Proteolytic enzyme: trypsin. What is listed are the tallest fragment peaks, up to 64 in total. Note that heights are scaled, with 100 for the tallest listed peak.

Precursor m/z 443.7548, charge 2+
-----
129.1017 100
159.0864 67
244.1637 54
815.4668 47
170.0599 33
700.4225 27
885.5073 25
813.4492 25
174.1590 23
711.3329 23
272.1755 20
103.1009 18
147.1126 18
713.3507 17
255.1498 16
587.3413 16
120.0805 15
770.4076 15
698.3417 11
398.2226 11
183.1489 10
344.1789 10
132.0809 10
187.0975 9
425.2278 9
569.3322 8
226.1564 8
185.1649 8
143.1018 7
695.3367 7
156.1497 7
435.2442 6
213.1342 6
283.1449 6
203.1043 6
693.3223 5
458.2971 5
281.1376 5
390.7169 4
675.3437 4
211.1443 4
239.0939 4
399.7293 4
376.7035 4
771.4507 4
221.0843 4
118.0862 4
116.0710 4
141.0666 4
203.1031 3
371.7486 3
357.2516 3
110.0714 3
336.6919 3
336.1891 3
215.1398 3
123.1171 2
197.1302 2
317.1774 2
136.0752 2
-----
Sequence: WLETLPK
Confidence in the match: 0.99
Alternatives: n/a
Modified residues: none
Calculated mass: 885.4960 Da
Precursor error: -1.1 ppm
Intensity explained: 34%
Bond coverage: 6 of 6
Precursor neutral mass: 885.495 Da
Order taken from the database: none
Interpreted peaks:
- y1-H2O, 129.1017
- y1, 147.1126
- y2-H2O, 226.1564
- y2, 244.1637
- a2, 272.1755
- y3, 357.2516
- parent-NH3^2, 435.2442
- y4, 458.2971
- y5-H2O, 569.3322
- y5, 587.3413
- y6, 700.4225